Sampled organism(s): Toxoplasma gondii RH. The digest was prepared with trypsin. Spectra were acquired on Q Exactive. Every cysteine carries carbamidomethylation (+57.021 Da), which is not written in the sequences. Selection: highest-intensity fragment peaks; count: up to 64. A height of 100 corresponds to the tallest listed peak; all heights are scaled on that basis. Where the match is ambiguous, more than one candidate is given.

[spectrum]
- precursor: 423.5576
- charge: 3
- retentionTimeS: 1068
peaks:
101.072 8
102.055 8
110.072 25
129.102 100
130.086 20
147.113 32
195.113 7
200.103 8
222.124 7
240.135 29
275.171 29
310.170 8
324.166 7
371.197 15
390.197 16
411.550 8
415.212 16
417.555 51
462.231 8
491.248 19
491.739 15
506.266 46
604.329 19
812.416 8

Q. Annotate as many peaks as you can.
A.
ion	m/z
Imm-Q	101.072
a1	102.055
Imm-H	110.072
y1-H2O	129.102
y1-NH3	130.086
y1	147.113
internal AQ	200.103
b2-H2O	240.135
y3	275.171
b6-H2O²⁺	324.166
y7²⁺	371.197
y4	390.197
precursor-H2O³⁺	417.555
y9-NH3²⁺	462.231
y5	491.248
y10²⁺	506.266
y6	604.329
y8	812.416

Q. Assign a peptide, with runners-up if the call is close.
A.
#1 EKAQAHLTN(deam)GAK - 0.99

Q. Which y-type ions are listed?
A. y1, y3, y4, y5, y6, y7, y8 and y10.

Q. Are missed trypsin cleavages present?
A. Yes; the enzyme missed 1, after K2.

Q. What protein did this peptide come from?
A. Glyceraldehyde-3-phosphate dehydrogenase (TGVEG_289690, A0A125YJ41), residues 254 to 265; number of other genes with the same peptide: 1.